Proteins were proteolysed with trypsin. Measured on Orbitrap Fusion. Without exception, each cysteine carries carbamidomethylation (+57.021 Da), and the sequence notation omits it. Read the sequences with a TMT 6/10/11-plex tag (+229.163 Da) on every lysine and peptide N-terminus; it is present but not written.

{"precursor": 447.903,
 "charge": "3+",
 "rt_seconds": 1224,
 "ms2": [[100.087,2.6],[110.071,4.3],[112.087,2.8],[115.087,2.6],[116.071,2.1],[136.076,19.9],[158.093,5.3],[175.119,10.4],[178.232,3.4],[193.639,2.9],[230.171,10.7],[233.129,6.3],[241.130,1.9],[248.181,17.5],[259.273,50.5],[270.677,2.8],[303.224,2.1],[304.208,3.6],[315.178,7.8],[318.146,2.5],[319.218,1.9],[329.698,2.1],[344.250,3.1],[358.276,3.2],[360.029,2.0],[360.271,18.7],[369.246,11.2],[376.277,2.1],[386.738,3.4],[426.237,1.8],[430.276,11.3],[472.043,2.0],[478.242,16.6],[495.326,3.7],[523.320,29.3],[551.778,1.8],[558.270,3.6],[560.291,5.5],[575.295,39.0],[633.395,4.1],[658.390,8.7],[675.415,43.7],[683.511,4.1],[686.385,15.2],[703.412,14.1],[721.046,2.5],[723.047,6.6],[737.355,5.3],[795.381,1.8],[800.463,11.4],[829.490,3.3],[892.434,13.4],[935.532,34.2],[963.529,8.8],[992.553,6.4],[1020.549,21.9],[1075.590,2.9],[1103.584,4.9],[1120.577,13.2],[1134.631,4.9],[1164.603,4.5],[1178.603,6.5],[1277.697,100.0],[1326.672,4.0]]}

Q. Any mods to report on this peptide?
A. Yes, as follows: oxidation on M8.

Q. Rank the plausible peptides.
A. RPGYPYGM[Oxidation]R (prob. 99%)

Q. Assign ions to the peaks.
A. 112.087 [immonium R-17], 136.076 [immonium Y], 158.093 [y_1-17], 175.119 [y_1], 193.639 [b_1^2], 230.171 [tag ion], 270.677 [b_3^2], 315.178 [y_3-64], 318.146 [int. PGY], 358.276 [a_1], 478.242 [y_4-64], 523.320 [b_3-17], 575.295 [b_8-18^2], 675.415 [a_4], 686.385 [b_4-17], 703.412 [b_4], 795.381 [y_7-64], 800.463 [b_5], 892.434 [y_8-64], 935.532 [a_6], 963.529 [b_6], 992.553 [a_7], 1020.549 [b_7], 1103.584 [b_8-64]

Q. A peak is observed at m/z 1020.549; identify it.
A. For m/z 1020.549, the assignment is b_7: the first 7 residues (RPGYPYG), charge 1+.

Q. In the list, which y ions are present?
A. y1.

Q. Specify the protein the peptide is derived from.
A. AB hydrolase superfamily protein YisY (yisY, O06734), residues 130 to 138.

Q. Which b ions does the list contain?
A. b1, b3, b4, b5, b6 and b7.